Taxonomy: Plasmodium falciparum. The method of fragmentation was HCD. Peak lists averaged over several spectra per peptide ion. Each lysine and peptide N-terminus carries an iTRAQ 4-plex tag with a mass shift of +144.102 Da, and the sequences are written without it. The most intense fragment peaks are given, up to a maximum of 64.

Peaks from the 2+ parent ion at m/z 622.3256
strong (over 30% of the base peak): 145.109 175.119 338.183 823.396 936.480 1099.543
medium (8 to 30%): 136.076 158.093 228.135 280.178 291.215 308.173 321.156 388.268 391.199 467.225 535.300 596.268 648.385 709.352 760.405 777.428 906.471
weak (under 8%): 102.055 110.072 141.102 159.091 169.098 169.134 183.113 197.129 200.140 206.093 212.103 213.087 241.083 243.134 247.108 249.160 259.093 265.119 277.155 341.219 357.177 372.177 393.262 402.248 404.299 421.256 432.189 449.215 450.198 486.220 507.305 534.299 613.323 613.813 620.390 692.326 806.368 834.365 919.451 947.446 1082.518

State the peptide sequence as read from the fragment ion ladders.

The neutral mass is 1242.637 Da for the 2+ precursor at m/z 622.3256.

The y series goes from the C-terminus, and its starting value is water plus a proton (19.018):
y1 175.119: +156.101 = R
y2 338.183: +163.064 = Y
y3 467.225: +129.042 = E
y4 596.268: +129.043 = E
y5 709.352: +113.084 = L/I
y6 823.396: +114.044 = N
y7 936.480: +113.084 = L/I
Spacing between the final y ion and MH+: 307.16 = Y with the terminal +144.10

b series, read from the N-terminus, starting from a proton (1.007):
b1 308.173: +307.166 = Y with the terminal +144.10
b2 421.256: +113.083 = L/I
b3 535.300: +114.044 = N
b4 648.385: +113.085 = L/I
b5 777.428: +129.043 = E
b6 906.471: +129.043 = E
The gap from the last b ion to the whole peptide (MH+, less water) is 319.16, which corresponds to a gap that could be R + Y

YLNLEEYR is the matched peptide, and its calculated mass is 1242.637 Da. Telling L from I takes more than these masses.

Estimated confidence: confident
Peak annotations:
102.055 immonium E
136.076 immonium Y
145.109 tag ion
158.093 y1-NH3
175.119 y1
200.140 internal-LN-CO
228.135 internal-LN
241.083 internal-EE-H2O
243.134 internal-LE
259.093 internal-EE
280.178 a1
308.173 b1
321.156 y2-NH3
338.183 y2
341.219 internal-LNL
357.177 internal-NLE
372.177 internal-LEE
393.262 a2
421.256 b2
449.215 y3-H2O
450.198 y3-NH3
467.225 y3
486.220 internal-NLEE
507.305 a3
535.300 b3
596.268 y4
613.323 prec-H2O++
613.813 prec-NH3++
620.390 a4
648.385 b4
692.326 y5-NH3
709.352 y5
760.405 b5-NH3
777.428 b5
806.368 y6-NH3
823.396 y6
906.471 b6
919.451 y7-NH3
936.480 y7